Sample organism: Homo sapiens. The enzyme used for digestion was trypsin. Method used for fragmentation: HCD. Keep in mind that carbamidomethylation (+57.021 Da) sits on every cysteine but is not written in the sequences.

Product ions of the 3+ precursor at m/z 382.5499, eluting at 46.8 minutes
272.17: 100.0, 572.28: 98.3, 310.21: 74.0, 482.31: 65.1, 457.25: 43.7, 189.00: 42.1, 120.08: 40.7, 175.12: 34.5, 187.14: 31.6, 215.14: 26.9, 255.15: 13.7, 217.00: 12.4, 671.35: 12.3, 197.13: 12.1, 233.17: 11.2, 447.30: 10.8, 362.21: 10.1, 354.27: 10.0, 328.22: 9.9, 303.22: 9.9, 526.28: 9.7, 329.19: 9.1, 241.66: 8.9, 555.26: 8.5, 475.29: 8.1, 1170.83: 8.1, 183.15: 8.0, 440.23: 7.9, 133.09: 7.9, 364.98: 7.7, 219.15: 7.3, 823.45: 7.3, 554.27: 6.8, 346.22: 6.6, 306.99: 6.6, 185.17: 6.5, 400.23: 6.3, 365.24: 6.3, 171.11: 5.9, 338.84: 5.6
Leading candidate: LTLFVN(deam)GQPR
Chance of being right: 99%
Matched intensity: 67% | Cleavages seen: 8 of 9 | From protein: Protein TFG (TFG, Q92734) | Position in protein: 86-95 | Organism: Homo sapiens | Measured neutral mass: 1144.628 Da | Residues the ladder does not order: L1-T2
Peak identities:
175.12 → y1
272.17 → y2
400.23 → y3
457.25 → y4
572.28 → y5
671.35 → y6
215.14 → b2
328.22 → b3
475.29 → b4
255.15 → y2-NH3
440.23 → y4-NH3
555.26 → y5-NH3
197.13 → b2-H2O
310.21 → b3-H2O
187.14 → a2
447.30 → a4
362.21 → internal-TLF
120.08 → imm(F)